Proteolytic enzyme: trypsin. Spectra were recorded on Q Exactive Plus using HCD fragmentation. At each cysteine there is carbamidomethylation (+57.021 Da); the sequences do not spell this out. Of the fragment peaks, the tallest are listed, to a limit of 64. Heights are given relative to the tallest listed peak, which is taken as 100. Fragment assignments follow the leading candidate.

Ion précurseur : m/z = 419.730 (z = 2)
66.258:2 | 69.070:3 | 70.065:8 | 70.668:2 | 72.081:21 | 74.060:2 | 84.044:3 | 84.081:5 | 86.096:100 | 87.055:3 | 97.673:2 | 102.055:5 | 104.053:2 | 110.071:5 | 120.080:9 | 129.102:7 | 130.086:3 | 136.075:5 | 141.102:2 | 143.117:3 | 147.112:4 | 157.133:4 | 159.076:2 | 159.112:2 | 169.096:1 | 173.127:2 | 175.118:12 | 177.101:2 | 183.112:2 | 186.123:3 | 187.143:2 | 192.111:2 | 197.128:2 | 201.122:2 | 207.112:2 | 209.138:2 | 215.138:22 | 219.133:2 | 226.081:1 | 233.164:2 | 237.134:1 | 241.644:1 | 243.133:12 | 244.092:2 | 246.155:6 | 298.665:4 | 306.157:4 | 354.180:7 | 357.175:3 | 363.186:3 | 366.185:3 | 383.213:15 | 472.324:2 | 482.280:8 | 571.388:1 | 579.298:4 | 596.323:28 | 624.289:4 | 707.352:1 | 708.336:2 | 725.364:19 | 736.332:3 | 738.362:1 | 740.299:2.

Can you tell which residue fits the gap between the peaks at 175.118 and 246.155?
The interval measures 71.037 and matches alanine (A), residue mass 71.037.

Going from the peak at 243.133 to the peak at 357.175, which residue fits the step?
Gap 114.042: asparagine (N), residue mass 114.043.

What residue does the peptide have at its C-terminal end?
It is arginine (R).

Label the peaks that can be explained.
175.12: y1
246.16: y2
383.21: y3
482.28: y4
241.64: y4++
596.32: y5
298.67: y5++
725.36: y6
363.19: y6++
243.13: b2
357.18: b3
366.19: y3-NH3
579.30: y5-NH3
707.35: y6-H2O
708.34: y6-NH3
354.18: y6-H2O++
215.14: a2
209.14: int VH-CO
226.08: int EN-H2O
237.13: int VH
244.09: int EN
72.08: imm. V
84.04: imm. E-H2O
86.10: imm. L/I
87.06: imm. N
102.06: imm. E
110.07: imm. H

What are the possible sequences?
IENVHAR [near certain]

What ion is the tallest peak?
For m/z 86.096, the assignment is imm. L/I: the immonium ion of leucine or isoleucine.

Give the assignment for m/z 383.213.
The ion at m/z 383.213 is y3, corresponding to the last 3 residues (HAR), charge 1+.